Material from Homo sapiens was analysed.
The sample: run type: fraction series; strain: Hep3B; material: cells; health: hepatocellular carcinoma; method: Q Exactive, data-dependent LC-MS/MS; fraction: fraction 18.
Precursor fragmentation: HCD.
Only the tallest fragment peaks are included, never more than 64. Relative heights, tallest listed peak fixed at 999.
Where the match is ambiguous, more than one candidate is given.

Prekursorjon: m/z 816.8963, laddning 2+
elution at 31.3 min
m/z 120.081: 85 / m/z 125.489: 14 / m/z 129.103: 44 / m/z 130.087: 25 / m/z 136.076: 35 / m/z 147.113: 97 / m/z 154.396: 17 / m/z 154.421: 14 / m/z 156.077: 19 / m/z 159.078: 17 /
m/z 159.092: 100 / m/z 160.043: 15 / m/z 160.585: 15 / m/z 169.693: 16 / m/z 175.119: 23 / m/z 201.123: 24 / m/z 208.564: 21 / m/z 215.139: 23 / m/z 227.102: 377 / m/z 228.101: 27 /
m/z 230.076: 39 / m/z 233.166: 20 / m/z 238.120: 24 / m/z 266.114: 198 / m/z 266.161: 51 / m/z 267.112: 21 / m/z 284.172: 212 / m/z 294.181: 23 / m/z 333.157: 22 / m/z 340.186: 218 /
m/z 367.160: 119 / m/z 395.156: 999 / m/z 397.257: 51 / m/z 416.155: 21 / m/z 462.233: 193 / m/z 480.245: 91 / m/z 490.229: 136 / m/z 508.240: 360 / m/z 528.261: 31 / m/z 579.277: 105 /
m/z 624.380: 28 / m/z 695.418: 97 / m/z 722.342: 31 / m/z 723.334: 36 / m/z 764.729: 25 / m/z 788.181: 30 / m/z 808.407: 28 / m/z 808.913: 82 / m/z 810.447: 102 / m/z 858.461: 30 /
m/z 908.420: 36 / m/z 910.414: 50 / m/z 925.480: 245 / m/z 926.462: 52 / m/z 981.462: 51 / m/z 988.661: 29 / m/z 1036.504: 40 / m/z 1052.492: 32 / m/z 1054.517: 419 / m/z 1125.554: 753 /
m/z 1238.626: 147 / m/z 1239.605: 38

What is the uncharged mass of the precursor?
A neutral mass of 1631.778 Da follows from (m/z − 1.00728) × 2.

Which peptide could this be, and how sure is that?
{"[-17.0265]-QGPELAEDDANLLHK": "near certain"}

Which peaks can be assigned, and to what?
{"147.11": "y1", "284.17": "y2", "397.26": "y3", "624.38": "y5", "695.42": "y6", "810.45": "y7", "925.48": "y8", "1054.52": "y9", "1125.55": "y10", "1238.63": "y11", "266.11": "b3", "395.16": "b4", "508.24": "b5", "579.28": "b6", "129.10": "y1-H2O", "130.09": "y1-NH3", "266.16": "y2-H2O", "1036.50": "y9-H2O", "490.23": "b5-H2O", "238.12": "a3", "367.16": "a4", "480.25": "a5", "227.10": "internal-PE", "340.19": "internal-PEL"}